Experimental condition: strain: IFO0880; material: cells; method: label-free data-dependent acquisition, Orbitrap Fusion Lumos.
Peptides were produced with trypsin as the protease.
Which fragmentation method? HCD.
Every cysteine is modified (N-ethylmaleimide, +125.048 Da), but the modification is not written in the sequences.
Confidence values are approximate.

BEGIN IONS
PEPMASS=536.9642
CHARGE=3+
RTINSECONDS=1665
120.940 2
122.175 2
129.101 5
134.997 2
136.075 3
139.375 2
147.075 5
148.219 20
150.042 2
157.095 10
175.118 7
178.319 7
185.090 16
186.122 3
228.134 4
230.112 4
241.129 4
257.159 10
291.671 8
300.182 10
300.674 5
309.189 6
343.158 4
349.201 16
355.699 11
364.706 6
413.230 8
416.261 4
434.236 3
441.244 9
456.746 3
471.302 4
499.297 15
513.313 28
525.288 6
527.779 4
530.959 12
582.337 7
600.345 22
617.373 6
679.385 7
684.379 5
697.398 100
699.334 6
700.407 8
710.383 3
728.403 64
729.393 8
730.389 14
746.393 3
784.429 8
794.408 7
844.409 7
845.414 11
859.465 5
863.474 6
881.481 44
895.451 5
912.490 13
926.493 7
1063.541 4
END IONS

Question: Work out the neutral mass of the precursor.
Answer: 1607.871 Da, obtained as 3 × (m/z − 1.00728).

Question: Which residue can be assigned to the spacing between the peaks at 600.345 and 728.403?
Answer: That is a gap of 128.058, so it matches glutamine (Q) (residue mass 128.059).

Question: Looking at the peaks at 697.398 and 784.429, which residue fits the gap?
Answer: That is a gap of 87.031, so it matches serine (S) (residue mass 87.032).

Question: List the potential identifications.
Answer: TRLQTQPSPSPAVAR (high)

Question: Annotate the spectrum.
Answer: 157.095 -> int. PS-CO, 175.118 -> y1, 185.090 -> int. PS, 186.122 -> b3^2+, 230.112 -> int. QT, 241.129 -> b2-NH3, 257.159 -> y5^2+, 291.671 -> b5-H2O^2+, 300.674 -> b5^2+, 349.201 -> y7^2+, 355.699 -> b6-H2O^2+, 364.706 -> b6^2+, 413.230 -> b7^2+, 416.261 -> y4, 441.244 -> y9^2+, 456.746 -> b8^2+, 471.302 -> a4, 499.297 -> b4, 513.313 -> y5, 530.959 -> precursor-H2O^3+, 582.337 -> b5-H2O, 600.345 -> b5, 679.385 -> y7-H2O, 697.398 -> y7, 700.407 -> a6, 728.403 -> b6, 784.429 -> y8, 863.474 -> y9-H2O, 881.481 -> y9, 912.490 -> b8